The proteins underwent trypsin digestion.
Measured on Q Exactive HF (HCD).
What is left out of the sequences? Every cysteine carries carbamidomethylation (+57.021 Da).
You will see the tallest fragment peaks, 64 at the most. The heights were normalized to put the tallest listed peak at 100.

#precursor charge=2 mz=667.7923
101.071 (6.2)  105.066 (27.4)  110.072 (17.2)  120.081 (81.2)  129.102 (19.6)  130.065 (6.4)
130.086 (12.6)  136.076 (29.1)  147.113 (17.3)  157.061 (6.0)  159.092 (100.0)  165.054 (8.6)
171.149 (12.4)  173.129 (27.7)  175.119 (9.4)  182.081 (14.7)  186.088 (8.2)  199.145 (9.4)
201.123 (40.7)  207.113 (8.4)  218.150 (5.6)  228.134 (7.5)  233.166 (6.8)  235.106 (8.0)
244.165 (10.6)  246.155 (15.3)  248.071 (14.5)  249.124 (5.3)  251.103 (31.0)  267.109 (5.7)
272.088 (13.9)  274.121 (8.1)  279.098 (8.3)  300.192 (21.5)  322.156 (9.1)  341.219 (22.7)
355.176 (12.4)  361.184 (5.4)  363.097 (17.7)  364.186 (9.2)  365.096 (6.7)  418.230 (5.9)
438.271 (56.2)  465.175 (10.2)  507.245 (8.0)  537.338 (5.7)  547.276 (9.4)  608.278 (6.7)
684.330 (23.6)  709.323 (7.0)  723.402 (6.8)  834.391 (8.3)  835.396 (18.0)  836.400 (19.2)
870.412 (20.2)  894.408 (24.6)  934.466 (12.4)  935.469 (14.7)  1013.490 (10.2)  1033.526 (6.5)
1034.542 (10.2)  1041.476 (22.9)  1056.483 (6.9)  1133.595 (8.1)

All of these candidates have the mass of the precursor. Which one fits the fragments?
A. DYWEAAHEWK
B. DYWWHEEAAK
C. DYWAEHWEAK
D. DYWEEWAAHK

B: DYWWHEEAAK. b and y ions matched: 5 for A, 9 for B, 6 for C and 5 for D.

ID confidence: 99%
Fragment assignments: 147.113 = y1 | 218.150 = y2 | 418.230 = y4 | 547.276 = y5 | 684.330 = y6 | 870.412 = y7 | 1056.483 = y8 | 279.098 = b2 | 465.175 = b3 | 129.102 = y1-H2O | 130.086 = y1-NH3 | 201.123 = y2-NH3 | 251.103 = a2 | 110.072 = Imm-H | 136.076 = Imm-Y | 159.092 = Imm-W